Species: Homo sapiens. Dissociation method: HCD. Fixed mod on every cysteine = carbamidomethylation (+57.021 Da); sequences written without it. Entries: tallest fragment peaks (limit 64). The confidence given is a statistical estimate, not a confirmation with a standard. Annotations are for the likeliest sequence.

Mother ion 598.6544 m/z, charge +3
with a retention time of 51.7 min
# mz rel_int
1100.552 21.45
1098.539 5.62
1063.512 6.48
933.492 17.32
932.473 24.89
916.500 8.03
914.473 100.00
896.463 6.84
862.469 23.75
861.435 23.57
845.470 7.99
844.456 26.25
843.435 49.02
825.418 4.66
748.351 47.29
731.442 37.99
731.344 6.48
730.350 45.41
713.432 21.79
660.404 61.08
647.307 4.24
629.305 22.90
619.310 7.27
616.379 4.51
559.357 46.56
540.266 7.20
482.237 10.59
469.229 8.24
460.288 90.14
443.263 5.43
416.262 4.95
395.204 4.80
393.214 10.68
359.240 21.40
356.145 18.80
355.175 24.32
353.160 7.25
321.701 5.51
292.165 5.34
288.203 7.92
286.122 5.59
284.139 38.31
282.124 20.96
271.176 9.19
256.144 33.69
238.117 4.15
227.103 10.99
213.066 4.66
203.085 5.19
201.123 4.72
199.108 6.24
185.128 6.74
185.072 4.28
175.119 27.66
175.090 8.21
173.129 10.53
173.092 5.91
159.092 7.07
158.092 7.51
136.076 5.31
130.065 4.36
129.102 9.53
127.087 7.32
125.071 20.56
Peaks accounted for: y1 at 175.12, y2 at 288.20, y3 at 359.24, y4 at 460.29, y5 at 559.36, y6 at 660.40, y7 at 731.44, b2 at 292.17, b3 at 393.21, b5 at 619.31, b6 at 748.35, b7 at 861.44, b8 at 932.47, b9 at 1063.51, y1-NH3 at 158.09, y2-NH3 at 271.18, y4-NH3 at 443.26, y6-H2O++ at 321.70, y7-H2O at 713.43, y9-NH3 at 916.50, int(AT) at 173.09, int(TV-CO) at 173.13, int(AM-CO) at 175.09, int(IA) at 185.13, int(TP) at 199.11, int(TV) at 201.12, int(AM) at 203.09, int(PE) at 227.10, int(PEE) at 356.15, int(PEEI) at 469.23, int(PEEIA) at 540.27, imm(Y) at 136.08
Top candidate: KYTPEEIAMATVTALR
Posterior probability: 99%
Modified residues: none | Elemental formula: C79H132N20O25S | Precursor error: +1.1 ppm | Intensity explained: 51% | Bond coverage: 13 of 15 | Precursor neutral mass: 1792.941 Da | Residues the ladder does not order: K1-Y2, P4-E5
Likely also present: PWALTFSYGR, 2+, precursor 599.31. Ions: b2 at 284.14, b3 at 355.18, y3 at 395.20, y4 at 482.24, y5 at 629.31, y6 at 730.35, y7 at 843.44, y8 at 914.47, y9 at 1100.55